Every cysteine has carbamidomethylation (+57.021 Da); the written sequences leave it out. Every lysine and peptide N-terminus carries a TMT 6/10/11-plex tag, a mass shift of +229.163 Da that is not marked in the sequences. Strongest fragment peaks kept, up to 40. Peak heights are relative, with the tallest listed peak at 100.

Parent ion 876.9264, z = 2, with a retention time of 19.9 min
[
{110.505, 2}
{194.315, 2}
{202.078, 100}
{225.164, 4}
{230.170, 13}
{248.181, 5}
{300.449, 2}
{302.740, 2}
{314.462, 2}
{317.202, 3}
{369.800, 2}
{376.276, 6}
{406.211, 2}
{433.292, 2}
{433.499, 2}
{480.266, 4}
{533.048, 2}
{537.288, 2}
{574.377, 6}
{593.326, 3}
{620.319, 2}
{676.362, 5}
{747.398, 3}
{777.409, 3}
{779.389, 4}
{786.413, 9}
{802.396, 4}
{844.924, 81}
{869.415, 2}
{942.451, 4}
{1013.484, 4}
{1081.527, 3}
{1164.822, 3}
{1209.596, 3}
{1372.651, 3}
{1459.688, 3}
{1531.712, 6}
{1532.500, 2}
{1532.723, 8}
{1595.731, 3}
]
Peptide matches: {"SYGAGNYAM(ox)CGK": "90%"}
PTMs: oxidation on M9
Monoisotopic mass: 1751.8377 Da
Explained intensity: 44%
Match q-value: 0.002
Precursor neutral mass: 1751.838 Da
Specificity: one end was not made by the enzyme
Assignments:
| m/z | ion |
|---|---|
| 230.170 | tag ion |
| 317.202 | b1 |
| 376.276 | y1 |
| 433.292 | y2 |
| 480.266 | b2 |
| 537.288 | b3 |
| 593.326 | y3 |
| 676.362 | y4-CH4SO |
| 747.398 | y5-CH4SO |
| 779.389 | b6 |
| 844.924 | prec-CH4SO(2+) |
| 942.451 | b7 |
| 1013.484 | b8 |
| 1081.527 | y8-CH4SO |
| 1209.596 | y10-CH4SO |
| 1372.651 | y11-CH4SO |

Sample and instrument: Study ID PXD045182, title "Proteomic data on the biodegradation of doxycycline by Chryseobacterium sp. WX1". Sample origin: Chryseobacterium sp. P567. Sample conditions: strain: WX1; material: cells; time: 24 h; medium: doxycycline degradation medium. Digestion of the proteins employed trypsin. Fragment spectra were generated by HCD and measured on Orbitrap Exploris 480.